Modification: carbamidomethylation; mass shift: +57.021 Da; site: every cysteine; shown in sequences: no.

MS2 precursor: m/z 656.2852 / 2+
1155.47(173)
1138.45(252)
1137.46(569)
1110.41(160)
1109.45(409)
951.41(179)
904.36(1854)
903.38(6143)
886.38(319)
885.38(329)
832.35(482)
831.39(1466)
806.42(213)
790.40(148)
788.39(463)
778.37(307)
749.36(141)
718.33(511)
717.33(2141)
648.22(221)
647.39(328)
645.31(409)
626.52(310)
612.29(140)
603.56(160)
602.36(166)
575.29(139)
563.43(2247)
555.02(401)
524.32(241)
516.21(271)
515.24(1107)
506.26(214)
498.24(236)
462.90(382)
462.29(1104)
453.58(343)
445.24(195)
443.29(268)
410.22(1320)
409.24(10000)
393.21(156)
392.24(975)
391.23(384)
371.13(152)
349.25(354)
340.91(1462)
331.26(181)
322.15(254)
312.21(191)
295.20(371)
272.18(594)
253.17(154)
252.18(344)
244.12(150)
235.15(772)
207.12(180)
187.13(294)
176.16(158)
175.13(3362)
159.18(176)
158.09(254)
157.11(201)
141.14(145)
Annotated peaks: 175.13 = y1; 312.21 = y2; 409.24 = y3; 524.32 = y4; 340.91 = y5^2; 462.29 = y7^2; 563.43 = y9^2; 187.13 = b2; 788.39 = b7; 903.38 = b8; 1137.46 = b10; 157.11 = y1-18; 158.09 = y1-17; 295.20 = y2-17; 391.23 = y3-18; 392.24 = y3-17; 506.26 = y4-18; 778.37 = y6-17; 371.13 = b4-18; 885.38 = b8-18; 1109.45 = a10; 647.39 = p-18^2; 393.21 = y3-17+i; 410.22 = y3+i; 904.36 = b8+i; 1138.45 = b10+i
Assignment: ADSDQDRDPHR
Assignment confidence: very high, 99%
Modified residues: none
Molecular formula: C50H78N20O22
Theoretical neutral mass: 1310.5600 Da
Precursor error: -3.1 ppm
Intensity explained: 70%
Backbone bonds with an ion: 7 of 10
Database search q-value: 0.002
Measured neutral mass: 1310.556 Da
Peptide ends: one end was not made by the enzyme

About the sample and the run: Species sampled: Homo sapiens. Experimental condition: run type: fraction series; strain: HCCLM3; material: cultured cells; health: hepatocellular carcinoma; medium: DMEM with 10% fetal bovine serum; extract: whole-cell lysate tryptic peptides, high-pH reversed-phase fractionated; fraction: 1. Cleaved with trypsin. Note that the data were acquired on Q Exactive HF with HCD fragmentation. Fragment m/z values are accurate only to about 0.5.